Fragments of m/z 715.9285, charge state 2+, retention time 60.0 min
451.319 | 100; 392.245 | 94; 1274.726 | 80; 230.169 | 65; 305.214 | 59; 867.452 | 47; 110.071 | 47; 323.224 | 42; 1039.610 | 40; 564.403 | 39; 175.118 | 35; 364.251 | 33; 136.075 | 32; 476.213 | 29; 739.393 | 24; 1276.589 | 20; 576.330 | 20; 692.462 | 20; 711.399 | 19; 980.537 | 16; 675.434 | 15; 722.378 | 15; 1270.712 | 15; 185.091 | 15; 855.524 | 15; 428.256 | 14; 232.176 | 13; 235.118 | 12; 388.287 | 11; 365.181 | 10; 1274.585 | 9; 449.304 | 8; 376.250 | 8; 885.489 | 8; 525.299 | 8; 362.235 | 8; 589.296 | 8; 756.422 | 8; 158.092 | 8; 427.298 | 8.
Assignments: 136.08 = imm Y, 185.09 = internal PS, 305.21 = tag ion, 364.25 = a1, 392.25 = b1, 451.32 = y1, 476.21 = internal PSYQ, 564.40 = y2, 576.33 = b3, 589.30 = internal PSYQI, 675.43 = y3-NH3, 692.46 = y3, 711.40 = a4, 739.39 = b4, 855.52 = y4, 867.45 = b5, 980.54 = b6, 1039.61 = y6
ID: (tmtpro)-SPSYQIK(tmtpro)
Estimated confidence: almost certain
Close rivals: n/a
PTMs: a TMTpro tag on the N-terminus and a TMTpro tag on K7
Formula: C53[13C]14H109N11[15N]4O18
Calculated monoisotopic mass: 1429.8426 Da
Error: -0.1 ppm
Bonds covered: 5 of 6
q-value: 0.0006
Measured neutral mass: 1429.842 Da
Residues the ladder does not order: P2-S3

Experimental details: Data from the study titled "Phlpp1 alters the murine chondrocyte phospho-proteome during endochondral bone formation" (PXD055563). Material from Mus musculus was analysed. Sample details: material: chondrocytes; extract: total protein (unenriched); fraction: 11. Enzyme used for proteolysis: trypsin. Instrument used: Orbitrap Fusion Lumos.